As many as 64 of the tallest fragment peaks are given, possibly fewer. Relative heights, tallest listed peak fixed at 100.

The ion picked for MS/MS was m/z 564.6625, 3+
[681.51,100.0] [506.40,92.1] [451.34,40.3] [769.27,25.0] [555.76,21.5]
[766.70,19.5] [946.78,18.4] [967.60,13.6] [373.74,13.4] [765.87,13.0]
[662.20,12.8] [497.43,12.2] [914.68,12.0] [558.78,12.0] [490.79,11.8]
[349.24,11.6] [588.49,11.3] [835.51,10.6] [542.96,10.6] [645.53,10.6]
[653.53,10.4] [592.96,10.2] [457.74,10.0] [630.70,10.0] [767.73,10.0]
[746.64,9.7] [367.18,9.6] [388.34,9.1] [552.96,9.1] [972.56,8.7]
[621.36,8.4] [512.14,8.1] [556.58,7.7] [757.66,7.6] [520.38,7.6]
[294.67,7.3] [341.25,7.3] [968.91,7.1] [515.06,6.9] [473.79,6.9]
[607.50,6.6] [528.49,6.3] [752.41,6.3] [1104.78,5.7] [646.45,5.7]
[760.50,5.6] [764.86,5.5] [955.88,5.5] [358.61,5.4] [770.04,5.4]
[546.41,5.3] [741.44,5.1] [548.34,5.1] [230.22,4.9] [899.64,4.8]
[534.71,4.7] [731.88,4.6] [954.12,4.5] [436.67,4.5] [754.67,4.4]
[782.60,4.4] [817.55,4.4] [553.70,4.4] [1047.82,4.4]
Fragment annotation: 373.74 -> y4^2, 451.34 -> y1, 457.74 -> y6^2, 473.79 -> b6^2, 497.43 -> y7-H2O^2, 506.40 -> y7^2, 552.96 -> b8^2, 558.78 -> precursor-H2O^3, 588.49 -> y2, 621.36 -> b9^2, 645.53 -> y3, 646.45 -> y3 M+1, 653.53 -> a3, 681.51 -> b3, 746.64 -> y4, 760.50 -> b4-H2O, 817.55 -> y5, 914.68 -> y6, 946.78 -> b6, 1047.82 -> b7, 1104.78 -> b8
Top hit: [+304.2071]-TFQPPATGHK[+304.2071]
Estimated probability: 0.99
PTMs: a TMTpro tag on the N-terminus and a TMTpro tag on K10
Molecular formula: C65[13C]14H124N16[15N]4O20
Theoretical neutral mass: 1690.9652 Da
Share of listed intensity explained: 52%
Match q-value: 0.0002
Order not shown by the fragments: T1-Q3

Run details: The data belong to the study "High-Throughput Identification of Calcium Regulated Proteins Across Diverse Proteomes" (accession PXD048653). Biological source: Homo sapiens. Conditions of this sample: strain: HEK293T; material: cell lysate, soluble fraction after heating; treatment: thermal gradient 42-62 °C (PISA). Proteolysis was carried out with trypsin. Acquired on Orbitrap Eclipse with CID. Expect fragment mass errors of up to 0.5 m/z.